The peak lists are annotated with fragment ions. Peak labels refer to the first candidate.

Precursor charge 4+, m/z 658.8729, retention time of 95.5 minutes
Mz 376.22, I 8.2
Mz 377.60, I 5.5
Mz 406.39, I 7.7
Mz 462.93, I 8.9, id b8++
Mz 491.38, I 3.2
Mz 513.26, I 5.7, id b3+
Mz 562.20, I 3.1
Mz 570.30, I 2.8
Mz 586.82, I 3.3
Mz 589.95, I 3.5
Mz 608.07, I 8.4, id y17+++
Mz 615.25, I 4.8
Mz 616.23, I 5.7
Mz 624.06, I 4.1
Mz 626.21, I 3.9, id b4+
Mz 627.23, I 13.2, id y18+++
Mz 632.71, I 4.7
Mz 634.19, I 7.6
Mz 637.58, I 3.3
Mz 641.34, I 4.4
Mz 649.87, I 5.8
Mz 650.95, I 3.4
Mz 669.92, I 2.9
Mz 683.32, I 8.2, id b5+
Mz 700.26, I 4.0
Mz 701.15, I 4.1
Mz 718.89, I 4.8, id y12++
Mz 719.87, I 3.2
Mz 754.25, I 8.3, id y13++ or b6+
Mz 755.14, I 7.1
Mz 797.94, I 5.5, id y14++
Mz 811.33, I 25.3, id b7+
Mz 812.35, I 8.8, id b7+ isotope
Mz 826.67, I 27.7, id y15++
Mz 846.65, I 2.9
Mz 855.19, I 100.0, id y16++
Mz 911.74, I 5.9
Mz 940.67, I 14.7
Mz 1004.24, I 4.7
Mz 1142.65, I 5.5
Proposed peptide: [+229.1629]-IAVIGAGIGGSAVAHFLQQHFGPR (confidence 99%)
Modifications: a TMT 6/10/11-plex tag on the N-terminus
Calculated mass: 2631.4601 Da
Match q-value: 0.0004
Species: Mus musculus
Order not shown by the fragments: I1-V3, S11-A12, V13-R24

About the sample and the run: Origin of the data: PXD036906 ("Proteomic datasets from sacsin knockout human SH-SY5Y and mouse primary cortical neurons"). Source species: Mus musculus. Peptides were generated by digestion with trypsin. Method used for fragmentation: CID. MS2 resolution: low (0.5 m/z tolerance).